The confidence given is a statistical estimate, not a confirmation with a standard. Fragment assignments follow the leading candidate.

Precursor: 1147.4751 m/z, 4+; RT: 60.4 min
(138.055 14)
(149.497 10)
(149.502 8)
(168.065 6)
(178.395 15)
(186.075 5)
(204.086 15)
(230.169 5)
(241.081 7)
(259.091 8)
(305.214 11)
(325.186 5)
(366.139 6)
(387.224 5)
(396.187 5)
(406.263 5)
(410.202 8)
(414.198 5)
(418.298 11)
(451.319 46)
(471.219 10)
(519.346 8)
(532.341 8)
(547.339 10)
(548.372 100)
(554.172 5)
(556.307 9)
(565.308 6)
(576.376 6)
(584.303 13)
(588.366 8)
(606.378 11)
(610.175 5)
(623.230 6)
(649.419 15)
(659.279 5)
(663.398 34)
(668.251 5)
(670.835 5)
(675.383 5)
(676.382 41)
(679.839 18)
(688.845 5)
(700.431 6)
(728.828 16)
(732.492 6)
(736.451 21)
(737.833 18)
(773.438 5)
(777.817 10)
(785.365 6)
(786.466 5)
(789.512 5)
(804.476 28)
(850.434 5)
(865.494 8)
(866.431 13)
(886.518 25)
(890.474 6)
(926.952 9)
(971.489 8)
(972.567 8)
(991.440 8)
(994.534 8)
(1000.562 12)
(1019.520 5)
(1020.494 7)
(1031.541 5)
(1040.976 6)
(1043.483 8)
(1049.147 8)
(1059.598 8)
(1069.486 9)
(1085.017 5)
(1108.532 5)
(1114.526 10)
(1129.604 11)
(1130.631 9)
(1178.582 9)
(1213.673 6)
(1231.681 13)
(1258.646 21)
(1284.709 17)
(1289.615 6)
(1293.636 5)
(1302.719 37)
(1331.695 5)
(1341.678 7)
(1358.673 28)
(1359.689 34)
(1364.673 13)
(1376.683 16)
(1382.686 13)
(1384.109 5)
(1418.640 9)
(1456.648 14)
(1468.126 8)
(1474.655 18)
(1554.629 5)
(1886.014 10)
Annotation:
451.319 → y1 +K(tmtpro)
663.398 → y3 +PD
418.298 → b1 +(tmtpro)-L
547.339 → b2 +E
676.382 → b3 +E
773.438 → b4 +P
886.518 → b5 +I
1000.562 → b6 +N
1129.604 → b7 +E
1258.646 → b8 +E
1359.689 → b9 +T
387.224 → y4-H2O^2+
785.365 → y10-H3PO4^2+
1341.678 → b9-H2O
519.346 → a2
972.567 → a6
1331.695 → a9
325.186 → int(PIN)
305.214 → whole tag
Best candidate: (tmtpro)-LEEPINEETPS(ph)QDEEEGVS(ph)DVES(ph)ERS(ph)QEQPDK(tmtpro)
Assignment confidence: low, 50%
Close rivals: (tmtpro)-LEEPINEET(ph)PS(ph)QDEEEGVSDVES(ph)ERS(ph)QEQPDK(tmtpro), very low, 10%; (tmtpro)-LEEPINEET(ph)PSQDEEEGVS(ph)DVES(ph)ERS(ph)QEQPDK(tmtpro), very low, 10%; none of these, very low, 30%
Too few site-determining ions to place the modification firmly.
Neutral mass: 4585.871 Da

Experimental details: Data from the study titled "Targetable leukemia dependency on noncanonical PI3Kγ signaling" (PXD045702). Organism(s): Homo sapiens. Recorded for this sample: extract: phosphopeptide enrichment (Fe-NTA). Enzymatic digestion was performed using trypsin. Measured on Orbitrap Fusion Lumos (HCD).